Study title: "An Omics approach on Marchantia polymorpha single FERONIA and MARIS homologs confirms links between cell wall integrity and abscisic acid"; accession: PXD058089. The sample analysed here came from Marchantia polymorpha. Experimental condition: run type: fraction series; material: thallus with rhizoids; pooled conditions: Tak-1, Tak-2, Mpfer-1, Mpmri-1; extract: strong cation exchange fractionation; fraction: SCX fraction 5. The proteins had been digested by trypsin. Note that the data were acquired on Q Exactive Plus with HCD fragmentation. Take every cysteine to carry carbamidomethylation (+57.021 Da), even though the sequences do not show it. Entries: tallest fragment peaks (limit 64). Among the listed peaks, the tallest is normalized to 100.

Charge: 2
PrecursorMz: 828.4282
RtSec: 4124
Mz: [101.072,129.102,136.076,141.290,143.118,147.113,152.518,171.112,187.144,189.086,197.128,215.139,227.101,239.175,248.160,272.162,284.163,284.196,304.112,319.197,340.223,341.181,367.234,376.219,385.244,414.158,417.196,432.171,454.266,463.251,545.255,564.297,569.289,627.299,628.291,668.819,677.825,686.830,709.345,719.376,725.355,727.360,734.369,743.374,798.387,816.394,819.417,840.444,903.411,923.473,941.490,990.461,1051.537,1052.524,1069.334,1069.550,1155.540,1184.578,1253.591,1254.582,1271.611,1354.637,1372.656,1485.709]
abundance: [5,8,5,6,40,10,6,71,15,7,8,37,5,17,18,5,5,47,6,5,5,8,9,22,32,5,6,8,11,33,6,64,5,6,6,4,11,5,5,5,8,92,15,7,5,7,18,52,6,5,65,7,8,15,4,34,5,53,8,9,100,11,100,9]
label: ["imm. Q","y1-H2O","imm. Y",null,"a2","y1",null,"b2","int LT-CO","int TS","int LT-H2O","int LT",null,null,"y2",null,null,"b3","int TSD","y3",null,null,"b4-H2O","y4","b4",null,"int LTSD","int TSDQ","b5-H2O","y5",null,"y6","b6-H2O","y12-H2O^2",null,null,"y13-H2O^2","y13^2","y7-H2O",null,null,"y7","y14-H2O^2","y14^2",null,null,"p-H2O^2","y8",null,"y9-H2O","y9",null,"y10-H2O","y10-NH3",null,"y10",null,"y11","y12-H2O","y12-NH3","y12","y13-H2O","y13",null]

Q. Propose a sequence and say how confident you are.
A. GLLTSDQTLYTSGATK
Assignment confidence: 99%

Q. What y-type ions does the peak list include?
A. y1, y2, y3, y4, y5, y6, y7, y8, y9, y10, y11, y12, y13 and y14.